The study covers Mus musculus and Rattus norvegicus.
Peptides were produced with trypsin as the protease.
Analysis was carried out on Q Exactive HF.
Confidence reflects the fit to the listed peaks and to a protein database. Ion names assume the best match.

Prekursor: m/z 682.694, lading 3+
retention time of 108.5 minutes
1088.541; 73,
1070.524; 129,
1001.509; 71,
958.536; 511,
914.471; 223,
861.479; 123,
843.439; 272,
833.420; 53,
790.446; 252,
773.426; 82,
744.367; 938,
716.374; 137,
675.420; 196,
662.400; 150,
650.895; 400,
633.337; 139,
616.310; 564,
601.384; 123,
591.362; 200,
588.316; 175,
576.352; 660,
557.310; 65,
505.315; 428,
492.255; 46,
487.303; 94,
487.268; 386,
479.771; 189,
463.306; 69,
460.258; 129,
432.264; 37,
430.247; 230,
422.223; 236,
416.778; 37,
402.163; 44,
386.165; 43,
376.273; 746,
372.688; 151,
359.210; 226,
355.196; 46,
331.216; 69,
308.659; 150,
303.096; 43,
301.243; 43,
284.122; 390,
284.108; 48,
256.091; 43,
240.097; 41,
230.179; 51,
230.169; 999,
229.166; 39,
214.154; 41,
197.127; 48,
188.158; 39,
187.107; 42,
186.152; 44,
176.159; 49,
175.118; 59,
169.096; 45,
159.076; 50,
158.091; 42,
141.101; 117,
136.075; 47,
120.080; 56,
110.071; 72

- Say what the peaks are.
  * 376.273 = y1 +K[TMT6plex]
* 505.315 = y2 +E
* 576.352 = y3 +A
* 675.420 = y4 +V
* 790.446 = y5 +D
* 861.479 = y6 +A
* 958.536 = y7 +P
* 479.771 = y7(2+)
* 359.210 = b1 +[TMT6plex]-E
* 430.247 = b2 +A
* 487.268 = b3 +G
* 616.310 = b4 +E
* 744.367 = b5 +Q
* 843.439 = b6 +V
* 914.471 = b7 +A
* 1001.509 = b8 +S
* 1088.541 = b9 +S
* 487.303 = y2-18
* 773.426 = y5-17
* 1070.524 = b9-18
* 331.216 = a1
* 588.316 = a4
* 716.374 = a5
* 141.101 = PA-28 internal
* 159.076 = AS internal
* 169.096 = PA internal
* 284.122 = PAD internal
* 386.165 = AGEQ internal
* 230.169 = tag ion

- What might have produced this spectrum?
  [TMT6plex]-EAGEQVASSPADVAEK[TMT6plex] (confidence 99%)

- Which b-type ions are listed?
  b1, b2, b3, b4, b5, b6, b7, b8 and b9.

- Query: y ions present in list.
  y1, y2, y3, y4, y5, y6 and y7.